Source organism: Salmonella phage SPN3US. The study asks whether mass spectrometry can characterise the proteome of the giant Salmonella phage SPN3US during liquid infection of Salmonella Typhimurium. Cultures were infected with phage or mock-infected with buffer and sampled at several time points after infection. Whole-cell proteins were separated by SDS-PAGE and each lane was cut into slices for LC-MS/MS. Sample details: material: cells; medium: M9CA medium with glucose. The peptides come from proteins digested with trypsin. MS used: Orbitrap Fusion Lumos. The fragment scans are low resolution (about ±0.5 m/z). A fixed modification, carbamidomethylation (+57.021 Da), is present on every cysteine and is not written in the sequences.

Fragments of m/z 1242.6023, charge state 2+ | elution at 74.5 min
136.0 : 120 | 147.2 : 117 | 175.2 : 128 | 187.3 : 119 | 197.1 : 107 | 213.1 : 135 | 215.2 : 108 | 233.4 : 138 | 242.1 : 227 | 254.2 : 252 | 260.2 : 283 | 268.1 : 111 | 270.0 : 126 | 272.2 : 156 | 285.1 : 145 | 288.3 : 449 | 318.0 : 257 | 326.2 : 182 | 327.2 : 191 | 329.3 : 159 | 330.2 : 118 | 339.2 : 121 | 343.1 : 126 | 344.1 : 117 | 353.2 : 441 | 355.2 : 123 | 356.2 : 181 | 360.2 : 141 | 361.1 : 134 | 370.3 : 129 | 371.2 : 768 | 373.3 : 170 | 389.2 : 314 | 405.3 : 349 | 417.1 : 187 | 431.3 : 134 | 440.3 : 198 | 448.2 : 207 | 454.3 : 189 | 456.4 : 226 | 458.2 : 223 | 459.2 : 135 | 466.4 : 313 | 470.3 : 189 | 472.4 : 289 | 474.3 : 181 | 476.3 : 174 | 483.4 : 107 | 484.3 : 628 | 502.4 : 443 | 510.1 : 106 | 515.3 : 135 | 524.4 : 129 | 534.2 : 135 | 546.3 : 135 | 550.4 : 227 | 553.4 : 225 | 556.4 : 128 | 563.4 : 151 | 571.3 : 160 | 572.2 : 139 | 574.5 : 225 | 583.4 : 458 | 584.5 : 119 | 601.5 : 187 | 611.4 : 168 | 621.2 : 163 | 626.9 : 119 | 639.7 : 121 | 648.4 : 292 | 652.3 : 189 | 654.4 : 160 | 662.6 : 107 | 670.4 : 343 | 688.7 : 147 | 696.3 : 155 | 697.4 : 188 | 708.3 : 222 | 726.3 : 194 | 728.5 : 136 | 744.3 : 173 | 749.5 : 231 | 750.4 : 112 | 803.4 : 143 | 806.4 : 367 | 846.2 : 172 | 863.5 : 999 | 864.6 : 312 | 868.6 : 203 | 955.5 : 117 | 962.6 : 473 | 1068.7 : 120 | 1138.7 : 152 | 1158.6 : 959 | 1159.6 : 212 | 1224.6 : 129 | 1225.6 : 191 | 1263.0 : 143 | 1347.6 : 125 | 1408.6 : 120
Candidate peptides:
1. ETGTLVSPYGASYPVVGGTGWNSGK - 0.99
Mods: none
Theoretical neutral mass: 2483.1969 Da
Share of listed intensity explained: 41%
Precursor neutral mass: 2483.190 Da
Order not fixed by the main ion series: E1-G3, S7-Y13, P14-V15, G20-W21, N22-G24
Peaks accounted for: 136.0 (imm(Y)); 147.2 (y1); 213.1 (b2-H2O); 260.2 (a3); 288.3 (b3); 371.2 (b4-H2O); 389.2 (b4); 405.3 (y4); 474.3 (a5); 484.3 (b5-H2O); 502.4 (b5); 583.4 (b6-H2O); 584.5 (b6-H2O 13C); 601.5 (b6); 648.4 (y6); 670.4 (b7-H2O); 749.5 (y7); 750.4 (y7 13C); 806.4 (y8); 863.5 (y9); 864.6 (y9 13C); 962.6 (y10); 1158.6 (y12); 1159.6 (y12 13C)